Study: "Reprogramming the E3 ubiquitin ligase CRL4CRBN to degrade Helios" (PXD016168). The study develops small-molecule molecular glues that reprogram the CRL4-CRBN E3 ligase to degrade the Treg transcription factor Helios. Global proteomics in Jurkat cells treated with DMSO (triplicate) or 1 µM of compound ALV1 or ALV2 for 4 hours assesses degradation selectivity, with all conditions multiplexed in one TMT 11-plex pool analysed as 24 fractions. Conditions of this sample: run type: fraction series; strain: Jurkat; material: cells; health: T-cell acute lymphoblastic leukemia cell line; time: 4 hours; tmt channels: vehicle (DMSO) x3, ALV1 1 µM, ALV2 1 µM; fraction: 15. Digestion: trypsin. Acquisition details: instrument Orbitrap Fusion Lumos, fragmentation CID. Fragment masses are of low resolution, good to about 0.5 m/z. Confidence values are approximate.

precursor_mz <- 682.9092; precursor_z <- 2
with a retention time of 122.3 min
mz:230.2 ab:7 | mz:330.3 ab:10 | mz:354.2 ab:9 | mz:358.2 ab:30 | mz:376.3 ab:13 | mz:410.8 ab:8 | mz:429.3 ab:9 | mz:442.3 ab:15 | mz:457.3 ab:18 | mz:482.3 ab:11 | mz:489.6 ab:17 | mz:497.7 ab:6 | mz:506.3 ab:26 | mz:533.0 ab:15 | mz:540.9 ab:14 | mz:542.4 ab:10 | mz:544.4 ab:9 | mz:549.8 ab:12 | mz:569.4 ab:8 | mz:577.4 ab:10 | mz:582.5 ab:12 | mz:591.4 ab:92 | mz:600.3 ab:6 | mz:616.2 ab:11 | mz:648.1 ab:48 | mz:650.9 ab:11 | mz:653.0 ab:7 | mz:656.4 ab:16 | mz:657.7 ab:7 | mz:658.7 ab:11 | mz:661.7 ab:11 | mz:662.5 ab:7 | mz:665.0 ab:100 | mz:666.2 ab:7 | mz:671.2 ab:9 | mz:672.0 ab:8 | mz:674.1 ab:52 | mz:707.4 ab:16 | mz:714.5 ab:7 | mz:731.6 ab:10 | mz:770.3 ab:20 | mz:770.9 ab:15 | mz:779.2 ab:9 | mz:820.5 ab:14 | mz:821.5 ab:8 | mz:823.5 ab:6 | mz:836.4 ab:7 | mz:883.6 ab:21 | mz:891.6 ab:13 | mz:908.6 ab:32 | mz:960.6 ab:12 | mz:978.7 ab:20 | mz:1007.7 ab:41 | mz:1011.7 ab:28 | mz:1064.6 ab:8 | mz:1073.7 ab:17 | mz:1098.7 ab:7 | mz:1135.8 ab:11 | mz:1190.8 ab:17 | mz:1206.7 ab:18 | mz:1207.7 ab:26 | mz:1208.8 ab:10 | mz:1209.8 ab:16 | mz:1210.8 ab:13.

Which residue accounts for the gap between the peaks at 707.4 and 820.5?
Peak-to-peak difference 113.1; matches leucine or isoleucine (L/I), residue mass 113.1.

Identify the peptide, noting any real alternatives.
[TMT6plex]-QVSYLASIVR (prob. 99%)

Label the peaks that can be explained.
330.3 a1
358.2 b1
429.3 a2
457.3 b2
544.4 b3
674.1 precursor-H2O++
707.4 b4
820.5 b5
891.6 b6
908.6 y8
960.6 b7-H2O
978.7 b7
1007.7 y9
1073.7 b8-H2O
1190.8 b9

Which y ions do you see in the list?
y8 and y9.

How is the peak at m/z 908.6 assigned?
Peak at m/z 908.6, assigned y8: the last 8 residues (SYLASIVR), charge 1+.

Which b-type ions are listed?
b1, b2, b3, b4, b5, b6, b7 and b9.